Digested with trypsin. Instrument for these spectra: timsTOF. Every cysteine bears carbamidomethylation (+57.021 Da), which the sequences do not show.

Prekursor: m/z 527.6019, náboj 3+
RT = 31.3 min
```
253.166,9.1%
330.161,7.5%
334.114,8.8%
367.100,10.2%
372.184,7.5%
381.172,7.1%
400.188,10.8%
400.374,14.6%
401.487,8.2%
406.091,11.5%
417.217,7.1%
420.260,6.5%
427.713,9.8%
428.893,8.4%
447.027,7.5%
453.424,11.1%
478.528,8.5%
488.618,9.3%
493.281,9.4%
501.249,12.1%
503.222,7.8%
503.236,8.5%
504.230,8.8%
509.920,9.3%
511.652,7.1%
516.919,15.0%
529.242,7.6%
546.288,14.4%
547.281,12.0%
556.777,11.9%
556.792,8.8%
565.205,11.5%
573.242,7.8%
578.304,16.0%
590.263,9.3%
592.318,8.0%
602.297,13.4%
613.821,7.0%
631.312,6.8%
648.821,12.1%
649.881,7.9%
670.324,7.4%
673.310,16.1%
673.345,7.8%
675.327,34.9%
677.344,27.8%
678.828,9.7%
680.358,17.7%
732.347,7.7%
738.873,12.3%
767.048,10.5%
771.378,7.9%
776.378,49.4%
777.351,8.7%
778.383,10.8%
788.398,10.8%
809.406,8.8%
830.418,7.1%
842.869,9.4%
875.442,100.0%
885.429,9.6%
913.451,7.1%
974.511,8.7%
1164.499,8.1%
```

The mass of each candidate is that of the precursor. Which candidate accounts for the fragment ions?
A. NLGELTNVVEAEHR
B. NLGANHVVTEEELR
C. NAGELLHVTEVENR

NLGANHVVTEEELR, choice B. Totals of matched b and y ions: 2 for A, 7 for B and 0 for C.

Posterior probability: 99%
What each peak is:
546.29 y4
675.33 y5
776.38 y6
875.44 y7
974.51 y8
648.82 y11++
677.34 y12++
547.28 y9-H2O++
590.26 b6-NH3
788.40 b8-NH3
330.16 VTE internal